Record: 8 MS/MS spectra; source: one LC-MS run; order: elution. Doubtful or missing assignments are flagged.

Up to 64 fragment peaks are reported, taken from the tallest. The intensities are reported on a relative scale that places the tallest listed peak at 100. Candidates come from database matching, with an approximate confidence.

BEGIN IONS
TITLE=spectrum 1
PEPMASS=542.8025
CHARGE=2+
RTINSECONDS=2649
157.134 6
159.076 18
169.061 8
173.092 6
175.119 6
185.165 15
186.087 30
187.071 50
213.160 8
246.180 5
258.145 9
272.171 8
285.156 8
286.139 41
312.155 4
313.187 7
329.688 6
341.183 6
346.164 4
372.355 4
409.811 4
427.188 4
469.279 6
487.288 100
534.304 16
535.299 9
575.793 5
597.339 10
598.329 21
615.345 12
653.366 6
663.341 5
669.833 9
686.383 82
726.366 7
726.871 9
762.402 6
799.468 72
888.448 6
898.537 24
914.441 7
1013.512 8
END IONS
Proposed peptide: GQ(+0.98)VLAQPGSVK [0.95]
Modified residues: deamidation on Q2
Bond coverage: 6 of 10
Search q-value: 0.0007
Protein's organism: Aquifex aeolicus
Peak identities: 246.180 -> y2+; 487.288 -> y5+; 615.345 -> y6+; 686.383 -> y7+; 799.468 -> y8+; 898.537 -> y9+; 187.071 -> b2+; 286.139 -> b3+; 469.279 -> y5-H2O+; 597.339 -> y6-H2O+; 169.061 -> b2-H2O+; 159.076 -> a2+; 258.145 -> a3+; 185.165 -> internal VL-CO; 213.160 -> internal VL; 313.187 -> internal LAQ; 341.183 -> internal PGSV

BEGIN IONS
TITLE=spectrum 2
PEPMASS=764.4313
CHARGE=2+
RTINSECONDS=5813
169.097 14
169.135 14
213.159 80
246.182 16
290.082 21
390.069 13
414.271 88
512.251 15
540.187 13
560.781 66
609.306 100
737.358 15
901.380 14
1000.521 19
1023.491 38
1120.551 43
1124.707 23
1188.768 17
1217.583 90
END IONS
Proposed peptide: EC(+57.02)LKGELGIIPAVK selected as M+1 [0.75]
Peak identities: 246.182 -> y2+; 414.271 -> y4+; 1124.707 -> y11+; 290.082 -> b2+; 1000.521 -> b9+

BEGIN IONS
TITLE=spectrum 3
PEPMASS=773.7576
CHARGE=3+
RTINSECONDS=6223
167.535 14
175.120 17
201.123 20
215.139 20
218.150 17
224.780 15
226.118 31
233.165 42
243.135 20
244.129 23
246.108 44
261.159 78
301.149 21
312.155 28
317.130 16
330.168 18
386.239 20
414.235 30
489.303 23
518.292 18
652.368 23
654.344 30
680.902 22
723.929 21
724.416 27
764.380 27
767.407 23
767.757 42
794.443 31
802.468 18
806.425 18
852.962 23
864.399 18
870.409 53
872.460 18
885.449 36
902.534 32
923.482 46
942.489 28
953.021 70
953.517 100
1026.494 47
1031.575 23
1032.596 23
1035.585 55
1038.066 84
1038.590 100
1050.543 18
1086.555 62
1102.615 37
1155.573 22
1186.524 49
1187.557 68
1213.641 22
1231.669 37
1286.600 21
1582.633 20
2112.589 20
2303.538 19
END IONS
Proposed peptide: DKGISIEESPVKPEHLAELVK selected as M+1 [0.85]
Modified residues: none
Bond coverage: 7 of 20
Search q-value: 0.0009
Protein's organism: Aquifex aeolicus
Peak identities: 1035.585 -> y9+; 518.292 -> y9++; 723.929 -> y13++; 852.962 -> y15++; 953.021 -> y17++; 1038.066 -> y19++; 244.129 -> b2+; 301.149 -> b3+; 414.235 -> b4+; 1155.573 -> b11+; 226.118 -> b2-H2O+; 386.239 -> a4+; 767.407 -> parent-H2O+++; 767.757 -> parent-NH3+++; 312.155 -> internal SIE-H2O; 330.168 -> internal SIE; 953.517 -> y17++ 13C

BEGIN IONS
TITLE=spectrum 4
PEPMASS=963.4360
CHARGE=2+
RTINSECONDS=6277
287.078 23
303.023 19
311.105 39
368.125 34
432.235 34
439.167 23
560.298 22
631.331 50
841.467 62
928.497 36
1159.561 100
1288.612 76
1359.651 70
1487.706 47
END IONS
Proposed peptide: M(+15.99)YGAQAEGC(+71.04)SPIAQAWR [0.75]
Peak identities: 432.235 -> y3+; 560.298 -> y4+; 631.331 -> y5+; 841.467 -> y7+; 928.497 -> y8+; 1159.561 -> y10+; 1288.612 -> y11+; 1359.651 -> y12+; 1487.706 -> y13+; 311.105 -> b2+; 368.125 -> b3+; 439.167 -> b4+

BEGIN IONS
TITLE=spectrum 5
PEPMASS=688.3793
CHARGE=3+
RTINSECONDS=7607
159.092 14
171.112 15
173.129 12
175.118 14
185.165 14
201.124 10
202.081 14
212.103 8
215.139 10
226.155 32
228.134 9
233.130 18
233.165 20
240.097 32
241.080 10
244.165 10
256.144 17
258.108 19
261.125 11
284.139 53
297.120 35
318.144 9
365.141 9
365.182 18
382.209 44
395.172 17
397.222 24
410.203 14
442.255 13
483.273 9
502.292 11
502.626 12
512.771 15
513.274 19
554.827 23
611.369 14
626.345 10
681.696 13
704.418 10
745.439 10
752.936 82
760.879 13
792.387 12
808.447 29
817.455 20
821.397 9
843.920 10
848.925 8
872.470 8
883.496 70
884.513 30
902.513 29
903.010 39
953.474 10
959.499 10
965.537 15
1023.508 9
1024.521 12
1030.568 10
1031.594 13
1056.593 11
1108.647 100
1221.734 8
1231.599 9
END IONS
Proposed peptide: EQGIEPWLPKPEAVLQRA selected as M+2 [0.90]
Modified residues: none
Bond coverage: 7 of 17
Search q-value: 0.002
Protein's organism: Aquifex aeolicus
Peak identities: 883.496 -> y8+; 442.255 -> y8++; 1108.647 -> y10+; 554.827 -> y10++; 1221.734 -> y11+; 611.369 -> y11++; 704.418 -> y12++; 752.936 -> y13++; 817.455 -> y14++; 902.513 -> y16++; 258.108 -> b2+; 953.474 -> b8+; 808.447 -> y14-H2O++; 240.097 -> b2-H2O+; 241.080 -> b2-NH3+; 297.120 -> b3-H2O+; 410.203 -> b4-H2O+; 681.696 -> parent-H2O+++; 171.112 -> internal GI; 226.155 -> internal PK; 256.144 -> internal PW-CO; 284.139 -> internal PW; 397.222 -> internal PWL; 159.092 -> W immonium; 903.010 -> y16++ 13C

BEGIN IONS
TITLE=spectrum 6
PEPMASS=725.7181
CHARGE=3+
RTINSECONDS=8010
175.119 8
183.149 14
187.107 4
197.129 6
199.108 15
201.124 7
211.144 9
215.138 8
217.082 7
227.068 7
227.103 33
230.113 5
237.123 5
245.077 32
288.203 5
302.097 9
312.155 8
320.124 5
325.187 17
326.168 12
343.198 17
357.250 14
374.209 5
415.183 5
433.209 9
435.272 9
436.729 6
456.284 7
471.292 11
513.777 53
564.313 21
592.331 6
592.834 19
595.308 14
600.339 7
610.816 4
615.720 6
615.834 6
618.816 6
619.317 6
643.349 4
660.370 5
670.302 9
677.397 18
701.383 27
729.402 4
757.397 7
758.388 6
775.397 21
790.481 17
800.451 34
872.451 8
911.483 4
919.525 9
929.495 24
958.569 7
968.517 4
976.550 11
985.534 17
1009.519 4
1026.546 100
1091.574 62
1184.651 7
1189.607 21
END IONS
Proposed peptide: ITQIGFDPIYPEVTENPLK selected as M+1 [0.99]
Modified residues: none
Bond coverage: 14 of 18
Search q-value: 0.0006
Protein's organism: Aquifex aeolicus
Peak identities: 357.250 -> y3+; 471.292 -> y4+; 600.339 -> y5+; 701.383 -> y6+; 800.451 -> y7+; 929.495 -> y8+; 1026.546 -> y9+; 513.777 -> y9++; 1189.607 -> y10+; 595.308 -> y10++; 215.138 -> b2+; 343.198 -> b3+; 456.284 -> b4+; 660.370 -> b6+; 775.397 -> b7+; 872.451 -> b8+; 985.534 -> b9+; 911.483 -> y8-H2O+; 1009.519 -> y9-NH3+; 197.129 -> b2-H2O+; 325.187 -> b3-H2O+; 326.168 -> b3-NH3+; 643.349 -> b6-NH3+; 968.517 -> b9-NH3+; 183.149 -> internal PI-CO; 199.108 -> internal PE-CO; 201.124 -> internal VT; 211.144 -> internal PI; 227.103 -> internal PE; 230.113 -> internal TQ; 320.124 -> internal GFD; 374.209 -> internal PIY; 433.209 -> internal IGFD; 670.302 -> internal PEVTEN

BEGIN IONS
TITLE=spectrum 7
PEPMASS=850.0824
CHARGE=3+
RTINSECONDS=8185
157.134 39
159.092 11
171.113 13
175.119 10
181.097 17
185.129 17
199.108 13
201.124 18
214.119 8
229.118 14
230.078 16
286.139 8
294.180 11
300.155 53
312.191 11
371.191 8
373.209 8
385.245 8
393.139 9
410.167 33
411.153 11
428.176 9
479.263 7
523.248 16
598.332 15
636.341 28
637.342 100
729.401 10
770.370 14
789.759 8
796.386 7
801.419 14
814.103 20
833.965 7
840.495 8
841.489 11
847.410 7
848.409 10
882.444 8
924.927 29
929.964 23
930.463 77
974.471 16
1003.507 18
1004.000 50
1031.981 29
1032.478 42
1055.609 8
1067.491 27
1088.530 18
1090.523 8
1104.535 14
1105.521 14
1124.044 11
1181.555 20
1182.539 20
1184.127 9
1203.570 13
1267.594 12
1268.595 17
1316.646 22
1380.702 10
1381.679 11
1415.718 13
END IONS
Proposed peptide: AIDLADVC(+57.02)C(+57.02)LVIDASEGPTRQDK selected as M+2 [0.99]
Modified residues: carbamidomethylation on C8 and carbamidomethylation on C9
Bond coverage: 12 of 22
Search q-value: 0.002
Protein's organism: Aquifex aeolicus
Peak identities: 801.419 -> y7+; 930.463 -> y8+; 1088.530 -> y10+; 1203.570 -> y11+; 1316.646 -> y12+; 1415.718 -> y13+; 924.927 -> y16++; 974.471 -> y17++; 1031.981 -> y18++; 1067.491 -> y19++; 1124.044 -> y20++; 1181.555 -> y21++; 185.129 -> b2+; 300.155 -> b3+; 157.134 -> a2+; 286.139 -> internal ADV; 1032.478 -> y18++ 13C

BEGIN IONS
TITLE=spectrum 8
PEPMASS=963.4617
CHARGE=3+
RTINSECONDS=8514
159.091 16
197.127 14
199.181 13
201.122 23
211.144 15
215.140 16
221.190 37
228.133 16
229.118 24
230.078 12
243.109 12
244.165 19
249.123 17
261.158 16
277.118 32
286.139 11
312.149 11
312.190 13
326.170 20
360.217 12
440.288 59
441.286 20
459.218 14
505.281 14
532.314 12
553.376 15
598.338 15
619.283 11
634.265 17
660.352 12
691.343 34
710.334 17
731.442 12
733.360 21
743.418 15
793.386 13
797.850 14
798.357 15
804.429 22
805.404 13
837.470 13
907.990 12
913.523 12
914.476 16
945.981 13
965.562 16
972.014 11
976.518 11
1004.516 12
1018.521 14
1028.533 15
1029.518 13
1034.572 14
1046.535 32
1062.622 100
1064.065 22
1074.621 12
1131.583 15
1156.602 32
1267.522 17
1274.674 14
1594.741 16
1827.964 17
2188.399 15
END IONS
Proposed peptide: YM(+15.99)FVEHITDDVVEFVNQLGEC(+57.02)VVK selected as M+2 [0.80]
Peak identities: 505.281 -> y4+; 691.343 -> y6+; 804.429 -> y7+; 1046.535 -> y9+; 1267.522 -> b10+; 634.265 -> b10++; 1594.741 -> b13+; 797.850 -> b13++; 914.476 -> y8-H2O+; 1028.533 -> y9-H2O+; 1029.518 -> y9-NH3+; 1274.674 -> y11-H2O+; 798.357 -> b13++ 13C

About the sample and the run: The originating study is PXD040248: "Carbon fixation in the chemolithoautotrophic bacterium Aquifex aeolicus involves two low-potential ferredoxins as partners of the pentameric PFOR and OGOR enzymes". The sample under study is from Aquifex aeolicus. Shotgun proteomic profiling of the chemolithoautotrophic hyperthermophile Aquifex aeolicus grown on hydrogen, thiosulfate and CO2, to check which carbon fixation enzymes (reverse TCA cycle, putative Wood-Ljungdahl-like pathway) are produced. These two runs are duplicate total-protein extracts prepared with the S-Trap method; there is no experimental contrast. Experimental condition: strain: VF5; material: cells; medium: SME mineral medium with H2/CO2 and thiosulfate; time: late exponential phase; extract: soluble fraction. Digestion of the proteins employed trypsin. Instrument: Q Exactive; fragmentation: HCD.